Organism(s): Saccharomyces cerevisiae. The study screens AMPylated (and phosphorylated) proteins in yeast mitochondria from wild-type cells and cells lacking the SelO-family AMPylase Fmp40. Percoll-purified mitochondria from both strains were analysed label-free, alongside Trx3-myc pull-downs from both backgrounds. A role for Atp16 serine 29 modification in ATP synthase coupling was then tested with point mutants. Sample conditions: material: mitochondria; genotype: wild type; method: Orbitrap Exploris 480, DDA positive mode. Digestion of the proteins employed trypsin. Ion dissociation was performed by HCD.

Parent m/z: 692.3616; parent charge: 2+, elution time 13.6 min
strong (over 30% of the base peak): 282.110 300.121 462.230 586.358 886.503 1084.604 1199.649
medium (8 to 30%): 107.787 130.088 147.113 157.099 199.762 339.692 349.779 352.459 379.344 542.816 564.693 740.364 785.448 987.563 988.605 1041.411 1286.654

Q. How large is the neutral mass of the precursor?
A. 1382.709 Da. Working: subtract the proton mass 1.00728 from the m/z, then multiply by 2.

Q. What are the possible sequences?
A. PSDPTTAQPQTLK
Chance of being right: 0.99

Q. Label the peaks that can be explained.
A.
- 130.088: y1-NH3
- 147.113: y1
- 157.099: a2
- 282.110: b3-H2O
- 300.121: b3
- 586.358: y5
- 785.448: y7
- 886.503: y8
- 987.563: y9
- 1084.604: y10
- 1199.649: y11
- 1286.654: y12

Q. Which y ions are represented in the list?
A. y1, y5, y7, y8, y9, y10, y11 and y12.

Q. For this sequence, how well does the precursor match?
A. Since the calculated m/z is 692.3594, the error works out to +3.2 ppm.

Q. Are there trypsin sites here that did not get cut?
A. Count: 0.